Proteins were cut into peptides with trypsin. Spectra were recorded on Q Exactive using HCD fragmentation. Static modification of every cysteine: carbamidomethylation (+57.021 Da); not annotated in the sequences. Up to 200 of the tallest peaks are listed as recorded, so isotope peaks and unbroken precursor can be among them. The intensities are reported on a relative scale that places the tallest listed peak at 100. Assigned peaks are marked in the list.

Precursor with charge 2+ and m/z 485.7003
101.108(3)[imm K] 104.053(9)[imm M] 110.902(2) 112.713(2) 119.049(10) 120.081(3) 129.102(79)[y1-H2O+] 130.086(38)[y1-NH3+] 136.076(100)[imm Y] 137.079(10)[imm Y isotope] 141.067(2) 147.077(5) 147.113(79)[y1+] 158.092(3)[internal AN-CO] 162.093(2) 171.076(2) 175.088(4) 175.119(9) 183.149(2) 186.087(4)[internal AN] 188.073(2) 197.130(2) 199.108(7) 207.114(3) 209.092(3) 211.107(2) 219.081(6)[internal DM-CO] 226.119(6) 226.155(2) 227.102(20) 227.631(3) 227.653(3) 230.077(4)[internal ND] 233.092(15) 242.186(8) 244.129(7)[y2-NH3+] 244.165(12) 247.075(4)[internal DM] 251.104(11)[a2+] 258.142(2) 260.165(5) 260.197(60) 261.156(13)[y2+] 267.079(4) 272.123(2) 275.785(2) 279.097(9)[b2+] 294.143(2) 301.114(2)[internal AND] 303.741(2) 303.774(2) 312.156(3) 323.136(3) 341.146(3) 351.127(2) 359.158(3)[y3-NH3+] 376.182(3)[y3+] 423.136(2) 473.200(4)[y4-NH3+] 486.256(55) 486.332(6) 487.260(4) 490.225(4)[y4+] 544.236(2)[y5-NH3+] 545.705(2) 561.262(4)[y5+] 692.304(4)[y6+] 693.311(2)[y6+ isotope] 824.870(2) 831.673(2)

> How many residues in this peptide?
Residue count: 8.

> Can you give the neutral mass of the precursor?
Neutral mass = 2 × (m/z − 1.00728) = 969.386 Da.

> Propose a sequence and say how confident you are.
  YDMANDNK (confidence 99%)

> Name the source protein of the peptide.
Fatty acid synthase (FASN3, Q7PLB8), residues 1652 to 1659 (not unique: other genes encoding it, 2).

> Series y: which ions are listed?
y1, y2, y3, y4, y5 and y6.

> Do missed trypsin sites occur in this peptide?
Zero.